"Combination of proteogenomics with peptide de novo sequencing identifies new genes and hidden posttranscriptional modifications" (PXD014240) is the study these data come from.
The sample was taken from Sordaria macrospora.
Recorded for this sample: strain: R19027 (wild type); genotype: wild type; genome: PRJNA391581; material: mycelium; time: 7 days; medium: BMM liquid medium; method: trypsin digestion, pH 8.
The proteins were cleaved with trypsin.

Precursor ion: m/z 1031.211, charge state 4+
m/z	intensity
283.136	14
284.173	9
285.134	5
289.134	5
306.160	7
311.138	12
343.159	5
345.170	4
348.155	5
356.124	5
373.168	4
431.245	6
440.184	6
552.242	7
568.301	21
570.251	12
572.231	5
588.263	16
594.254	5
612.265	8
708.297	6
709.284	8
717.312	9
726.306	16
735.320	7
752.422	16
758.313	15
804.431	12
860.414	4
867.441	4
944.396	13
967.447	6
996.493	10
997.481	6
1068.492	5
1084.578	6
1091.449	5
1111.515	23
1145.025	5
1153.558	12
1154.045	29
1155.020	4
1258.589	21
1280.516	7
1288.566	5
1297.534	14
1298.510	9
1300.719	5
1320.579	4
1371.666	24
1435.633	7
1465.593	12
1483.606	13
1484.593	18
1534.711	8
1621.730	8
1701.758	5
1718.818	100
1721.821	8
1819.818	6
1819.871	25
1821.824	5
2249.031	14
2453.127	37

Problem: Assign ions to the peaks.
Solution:
y2+	284.173
y3+	431.245
y4+	568.301
y6+	752.422
y7+	867.441
y8+	996.493
y9+	1111.515
y10+	1258.589
y11+	1371.666
y12+	1534.711
y14+	1718.818
y15+	1819.871
y20+	2249.031
y21++	1153.558
y22+	2453.127
b2+	311.138
b3+	440.184
b5+	612.265
b6+	726.306
b13+	1297.534
b14+	1483.606
y21-NH3++	1145.025
b5-H2O+	594.254
b6-H2O+	708.297
b6-NH3+	709.284
b13-NH3+	1280.516
b14-H2O+	1465.593
HF internal	285.134
WW-CO internal	345.170
PSY internal	348.155
WW internal	373.168

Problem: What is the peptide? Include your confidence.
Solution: YFETANPDGSSGAWWFGGGSDLTPSYLFDEDAIHFHK
Conf.: almost certain

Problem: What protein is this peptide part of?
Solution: coproporphyrinogen oxidase (SMACR_02306, A0A8S8ZYG4), residues 216 to 252.

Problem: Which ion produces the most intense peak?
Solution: Assignment for m/z 1718.818: y14+, i.e. the last 14 residues (PSYLFDEDAIHFHK), charge 1+.

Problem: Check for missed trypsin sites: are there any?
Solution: No, none.